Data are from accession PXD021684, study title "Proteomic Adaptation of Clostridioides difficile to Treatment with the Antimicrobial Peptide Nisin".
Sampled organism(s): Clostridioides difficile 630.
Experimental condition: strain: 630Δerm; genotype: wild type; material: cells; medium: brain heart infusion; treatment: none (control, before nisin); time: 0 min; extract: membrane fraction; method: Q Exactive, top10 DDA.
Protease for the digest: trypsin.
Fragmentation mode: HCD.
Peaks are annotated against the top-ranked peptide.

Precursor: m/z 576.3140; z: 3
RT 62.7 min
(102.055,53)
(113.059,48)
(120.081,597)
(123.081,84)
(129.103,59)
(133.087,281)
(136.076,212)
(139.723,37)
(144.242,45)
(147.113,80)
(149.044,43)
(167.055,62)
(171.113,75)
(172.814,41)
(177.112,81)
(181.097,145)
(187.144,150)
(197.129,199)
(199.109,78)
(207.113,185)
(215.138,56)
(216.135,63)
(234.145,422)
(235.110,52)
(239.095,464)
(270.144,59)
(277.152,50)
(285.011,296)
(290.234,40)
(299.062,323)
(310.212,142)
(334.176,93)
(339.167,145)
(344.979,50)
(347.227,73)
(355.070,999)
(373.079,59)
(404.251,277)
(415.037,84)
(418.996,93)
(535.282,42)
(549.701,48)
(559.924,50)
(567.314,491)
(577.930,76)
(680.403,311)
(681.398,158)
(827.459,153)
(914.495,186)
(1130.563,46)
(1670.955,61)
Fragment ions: y1 (147.11) | y2 (234.15) | y3 (347.23) | y4 (404.25) | y5 (567.31) | y6 (680.40) | y7 (827.46) | y8 (914.50) | y10 (1130.56) | b2 (215.14) | y1-H2O (129.10) | y2-H2O (216.14) | b2-H2O (197.13) | b3-H2O (310.21) | a2 (187.14) | int. GI (171.11) | int. PT-H2O (181.10) | int. PT (199.11) | int. SF-CO (207.11) | int. SF (235.11) | int. PTA (270.14) | int. LY (277.15) | int. LYG (334.18) | E immonium (102.06) | F immonium (120.08) | Y immonium (136.08)
Best candidate: ITLPTASESFLYGISK - high, 99%
Modifications: none | Bond coverage: 10 of 15 | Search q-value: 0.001 | Organism: Clostridioides difficile | Residues the ladder does not order: I1-T2, L3-A6, S7-E8